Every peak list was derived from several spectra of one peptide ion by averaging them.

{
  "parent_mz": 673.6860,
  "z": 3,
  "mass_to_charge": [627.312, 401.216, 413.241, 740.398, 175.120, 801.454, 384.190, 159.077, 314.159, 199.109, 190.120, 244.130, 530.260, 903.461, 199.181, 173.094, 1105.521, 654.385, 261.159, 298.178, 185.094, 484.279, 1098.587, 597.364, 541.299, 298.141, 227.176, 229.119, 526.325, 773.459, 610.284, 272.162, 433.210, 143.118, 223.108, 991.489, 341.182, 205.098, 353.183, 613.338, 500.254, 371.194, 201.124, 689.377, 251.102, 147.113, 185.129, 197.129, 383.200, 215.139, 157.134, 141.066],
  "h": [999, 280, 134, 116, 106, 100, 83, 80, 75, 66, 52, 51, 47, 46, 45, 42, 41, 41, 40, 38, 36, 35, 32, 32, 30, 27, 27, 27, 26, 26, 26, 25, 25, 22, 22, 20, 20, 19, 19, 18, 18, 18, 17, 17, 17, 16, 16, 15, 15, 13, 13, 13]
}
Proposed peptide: (cam)-ILELAGFLDSYIPEPER (fair, 80%) / ILE(cam)LAGFLDSYIPEPER (speculative, 20%)
These differ only in where the modification sits.
Assigned peaks, assuming the first:
143.118  a1
157.134  LA-CO internal
175.120  y1
185.129  LA internal
201.124  LD-CO internal
205.098  GF internal
223.108  SY-CO internal
229.119  LD internal
251.102  SY internal
261.159  FL internal
314.159  y5 2+
371.194  ELAG internal
383.200  y3-H2O
384.190  y3-NH3
401.216  y3
413.241  b3
433.210  GFLD internal
526.325  b4
530.260  y4
597.364  b5
610.284  y5-NH3
627.312  y5
654.385  b6
740.398  y6
773.459  a7
801.454  b7
903.461  y7
1098.587  b10-H2O
1105.521  y9

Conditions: The sample was sourced from Escherichia coli. Fragmentation by HCD.